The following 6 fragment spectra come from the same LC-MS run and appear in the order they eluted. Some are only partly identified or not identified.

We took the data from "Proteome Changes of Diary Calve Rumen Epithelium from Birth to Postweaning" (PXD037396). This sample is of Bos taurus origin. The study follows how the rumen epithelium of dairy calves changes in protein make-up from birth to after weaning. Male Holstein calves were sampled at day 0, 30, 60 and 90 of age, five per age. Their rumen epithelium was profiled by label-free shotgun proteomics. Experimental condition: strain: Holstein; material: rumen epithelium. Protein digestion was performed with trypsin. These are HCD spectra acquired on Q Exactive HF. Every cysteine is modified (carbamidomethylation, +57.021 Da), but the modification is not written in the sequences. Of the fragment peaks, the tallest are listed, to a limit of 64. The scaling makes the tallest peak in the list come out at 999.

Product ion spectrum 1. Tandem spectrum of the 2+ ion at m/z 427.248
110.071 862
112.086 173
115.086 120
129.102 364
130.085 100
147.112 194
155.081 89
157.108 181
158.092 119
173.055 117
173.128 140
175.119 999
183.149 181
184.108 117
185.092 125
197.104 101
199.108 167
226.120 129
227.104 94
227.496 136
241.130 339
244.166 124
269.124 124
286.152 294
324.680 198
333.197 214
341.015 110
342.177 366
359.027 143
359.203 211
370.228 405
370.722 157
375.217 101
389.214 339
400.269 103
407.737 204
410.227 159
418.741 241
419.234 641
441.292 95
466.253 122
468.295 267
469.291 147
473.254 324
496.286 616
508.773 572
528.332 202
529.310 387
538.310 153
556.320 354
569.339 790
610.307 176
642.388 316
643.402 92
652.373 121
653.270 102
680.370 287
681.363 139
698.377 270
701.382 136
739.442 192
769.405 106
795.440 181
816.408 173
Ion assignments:
- 147.112: y1
- 244.166: y2
- 400.269: y3
- 529.310: y4
- 642.388: y5
- 739.442: y6
- 370.228: y6^2
- 129.102: y1-H2O
- 130.085: y1-NH3
- 184.108: a2
- 418.741: precursor-NH3^2
- 112.086: Imm-R-NH3
Candidate sequences:
- NPLERPK, probable

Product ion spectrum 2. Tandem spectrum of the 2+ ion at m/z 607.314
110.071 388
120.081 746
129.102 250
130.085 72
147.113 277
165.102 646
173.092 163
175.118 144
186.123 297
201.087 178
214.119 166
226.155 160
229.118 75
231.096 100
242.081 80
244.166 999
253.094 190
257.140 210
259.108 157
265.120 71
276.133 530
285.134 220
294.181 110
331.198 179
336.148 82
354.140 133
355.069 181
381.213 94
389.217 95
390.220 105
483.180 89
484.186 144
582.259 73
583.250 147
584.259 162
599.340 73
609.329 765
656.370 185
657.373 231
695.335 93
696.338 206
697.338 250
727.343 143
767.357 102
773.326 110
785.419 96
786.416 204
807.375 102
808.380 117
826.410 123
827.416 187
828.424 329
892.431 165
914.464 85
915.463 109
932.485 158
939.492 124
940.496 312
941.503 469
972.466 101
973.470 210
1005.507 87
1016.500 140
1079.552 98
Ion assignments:
- 147.113: y1
- 244.166: y2
- 276.133: b2
- 389.217: b3
- 129.102: y1-H2O
- 130.085: y1-NH3
- 226.155: y2-H2O
- 808.380: y7-NH3
- 259.108: b2-NH3
- 354.140: THD internal
- 483.180: ETHD internal
- 110.071: Imm-H
- 120.081: Imm-F
Candidate sequences:
- FQLVETHDPK, probable

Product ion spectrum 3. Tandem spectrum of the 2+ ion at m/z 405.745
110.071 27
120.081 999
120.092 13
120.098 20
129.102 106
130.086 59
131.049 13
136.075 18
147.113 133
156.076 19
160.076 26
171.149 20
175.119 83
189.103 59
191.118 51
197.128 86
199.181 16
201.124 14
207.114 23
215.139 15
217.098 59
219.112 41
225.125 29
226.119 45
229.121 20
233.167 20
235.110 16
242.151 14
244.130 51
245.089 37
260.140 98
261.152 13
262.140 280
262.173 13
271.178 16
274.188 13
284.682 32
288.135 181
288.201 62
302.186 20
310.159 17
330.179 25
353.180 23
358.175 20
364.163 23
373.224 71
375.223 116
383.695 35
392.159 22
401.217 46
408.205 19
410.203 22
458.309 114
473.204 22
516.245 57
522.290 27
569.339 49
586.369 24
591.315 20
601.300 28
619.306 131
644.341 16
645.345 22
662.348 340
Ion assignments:
- 175.119: y1
- 288.201: y2
- 458.309: y4
- 586.369: y5
- 225.125: b2
- 353.180: b3
- 410.203: b4
- 271.178: y2-NH3
- 569.339: y5-NH3
- 207.114: b2-H2O
- 197.128: a2
Candidate sequences:
- (pyro)-QLQGLLR, possible
- (pyro)-QIQGLLR, possible
I/L variants: identical fragment masses.

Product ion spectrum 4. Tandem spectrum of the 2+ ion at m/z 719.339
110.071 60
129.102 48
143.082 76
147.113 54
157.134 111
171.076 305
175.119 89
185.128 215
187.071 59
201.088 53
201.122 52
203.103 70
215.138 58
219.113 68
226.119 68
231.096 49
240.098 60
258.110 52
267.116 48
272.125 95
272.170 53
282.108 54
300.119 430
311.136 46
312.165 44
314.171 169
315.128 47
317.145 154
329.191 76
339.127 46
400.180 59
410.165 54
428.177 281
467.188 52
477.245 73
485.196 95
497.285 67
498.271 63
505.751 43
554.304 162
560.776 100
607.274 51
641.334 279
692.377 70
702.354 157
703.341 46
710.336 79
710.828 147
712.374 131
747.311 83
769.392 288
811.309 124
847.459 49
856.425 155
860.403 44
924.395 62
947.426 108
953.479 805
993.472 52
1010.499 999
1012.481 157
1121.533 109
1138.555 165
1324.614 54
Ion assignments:
- 147.113: y1
- 811.309: y7
- 924.395: y8
- 1324.614: y12
- 185.128: b2
- 314.171: b3
- 129.102: y1-H2O
- 747.311: y7-CH4SO
- 860.403: y8-CH4SO
- 947.426: y9-CH4SO
- 157.134: a2
- 710.336: precursor-H2O^2
- 710.828: precursor-NH3^2
Candidate sequences:
- LAEISLGM(ox)DDETK, probable

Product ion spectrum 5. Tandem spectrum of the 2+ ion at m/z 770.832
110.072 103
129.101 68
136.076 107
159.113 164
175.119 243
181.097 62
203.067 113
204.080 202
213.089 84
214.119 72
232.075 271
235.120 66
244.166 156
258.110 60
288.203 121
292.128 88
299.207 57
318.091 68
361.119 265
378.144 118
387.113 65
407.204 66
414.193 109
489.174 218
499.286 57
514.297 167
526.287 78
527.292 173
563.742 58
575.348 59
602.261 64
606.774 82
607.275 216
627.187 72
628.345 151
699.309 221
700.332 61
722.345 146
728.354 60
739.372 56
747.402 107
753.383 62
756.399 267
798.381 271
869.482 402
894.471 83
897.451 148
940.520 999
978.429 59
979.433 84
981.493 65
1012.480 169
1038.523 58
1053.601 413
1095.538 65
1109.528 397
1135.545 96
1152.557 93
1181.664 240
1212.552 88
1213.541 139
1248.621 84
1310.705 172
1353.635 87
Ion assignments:
- 175.119: y1
- 407.204: y3
- 699.309: y5
- 798.381: y6
- 897.451: y7
- 1012.480: y8
- 1109.528: y9
- 203.067: b2
- 318.091: b3
- 627.187: b6-NH3
- 136.076: Imm-Y
Candidate sequences:
- SDDNPDVVYETMR, confident
Further peaks fit a co-eluting peptide: CAEQIALQNPELR, charge 2, m/z 771.39; its peaks: b2 232.075, y2 288.203, b3 361.119, b4 489.174, y4 514.297, b5 602.261, y5 628.345, y6 756.399, y7 869.482, y8 940.520, y9 1053.601, y10 1181.664, y11 1310.705

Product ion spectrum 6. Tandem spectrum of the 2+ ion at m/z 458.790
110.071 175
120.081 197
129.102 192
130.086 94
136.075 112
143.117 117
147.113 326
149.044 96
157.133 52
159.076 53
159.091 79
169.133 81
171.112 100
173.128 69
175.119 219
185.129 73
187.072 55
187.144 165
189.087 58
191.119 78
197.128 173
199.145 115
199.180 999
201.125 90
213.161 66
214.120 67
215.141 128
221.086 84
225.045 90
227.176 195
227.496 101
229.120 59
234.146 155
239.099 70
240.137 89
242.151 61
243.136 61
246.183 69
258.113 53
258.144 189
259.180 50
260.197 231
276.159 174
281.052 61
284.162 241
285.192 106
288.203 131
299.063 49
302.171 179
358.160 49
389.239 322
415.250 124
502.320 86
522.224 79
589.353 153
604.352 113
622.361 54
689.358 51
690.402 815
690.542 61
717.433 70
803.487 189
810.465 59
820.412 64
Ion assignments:
- 147.113: y1
- 276.159: y2
- 389.239: y3
- 502.320: y4
- 589.353: y5
- 690.402: y6
- 803.487: y7
- 227.176: b2
- 415.250: b4
- 129.102: y1-H2O
- 130.086: y1-NH3
- 258.144: y2-H2O
- 199.180: a2
- 173.128: SI-CO internal
- 189.087: TS internal
- 201.125: SI internal
- 243.136: LE internal
- 284.162: ITS-H2O internal
- 302.171: ITS internal
Candidate sequences:
- IITSILEK, confident